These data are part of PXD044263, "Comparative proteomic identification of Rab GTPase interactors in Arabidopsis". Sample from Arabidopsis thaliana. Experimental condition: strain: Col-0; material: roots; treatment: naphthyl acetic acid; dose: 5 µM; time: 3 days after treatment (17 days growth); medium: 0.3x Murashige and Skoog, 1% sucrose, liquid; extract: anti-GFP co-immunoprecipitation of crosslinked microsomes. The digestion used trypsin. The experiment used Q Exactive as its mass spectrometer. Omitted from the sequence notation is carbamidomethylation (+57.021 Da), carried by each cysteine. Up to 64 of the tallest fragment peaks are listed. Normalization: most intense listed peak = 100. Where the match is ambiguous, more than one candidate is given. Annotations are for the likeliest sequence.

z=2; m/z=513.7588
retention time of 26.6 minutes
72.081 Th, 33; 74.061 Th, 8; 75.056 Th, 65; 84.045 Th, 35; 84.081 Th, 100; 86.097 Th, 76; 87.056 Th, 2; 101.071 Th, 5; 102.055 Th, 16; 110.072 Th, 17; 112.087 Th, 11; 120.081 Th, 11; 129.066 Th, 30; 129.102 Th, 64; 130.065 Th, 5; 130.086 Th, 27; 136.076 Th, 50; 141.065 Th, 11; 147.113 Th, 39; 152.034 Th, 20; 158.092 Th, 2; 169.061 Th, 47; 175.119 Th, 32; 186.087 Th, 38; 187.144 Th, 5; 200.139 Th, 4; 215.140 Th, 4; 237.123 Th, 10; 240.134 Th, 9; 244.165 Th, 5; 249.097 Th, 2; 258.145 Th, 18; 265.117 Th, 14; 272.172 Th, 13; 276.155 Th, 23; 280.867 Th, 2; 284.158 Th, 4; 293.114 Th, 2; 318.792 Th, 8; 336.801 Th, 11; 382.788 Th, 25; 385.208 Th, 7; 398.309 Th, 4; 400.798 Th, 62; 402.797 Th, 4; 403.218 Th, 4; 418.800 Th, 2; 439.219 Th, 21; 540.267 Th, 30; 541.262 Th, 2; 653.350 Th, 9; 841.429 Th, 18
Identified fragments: 147.11 is y1 +K, 276.16 is y2 +E, 439.22 is y3 +Y, 540.27 is y4 +T, 653.35 is y5 +I, 841.43 is y7 +ST, 186.09 is b2 +GQ, 129.10 is y1-H2O, 130.09 is y1-NH3, 258.15 is y2-H2O, 169.06 is b2-NH3, 158.09 is a2, 403.22 is internal-STIT, 74.06 is Imm-T, 84.05 is Imm-E-H2O, 84.08 is Imm-K-NH3, 86.10 is Imm-L/I, 101.07 is Imm-Q, 102.06 is Imm-E, 136.08 is Imm-Y
Peptide: GQSTITYEK (confidence 0.99)
Mods: none
Calculated monoisotopic mass: 1025.5029 Da
Precursor mass error: +0.1 ppm
Explained intensity: 59%
Bond coverage: 6 of 8
Observed mass: 1025.503 Da
Residues the ladder does not order: G1-Q2, S3-T4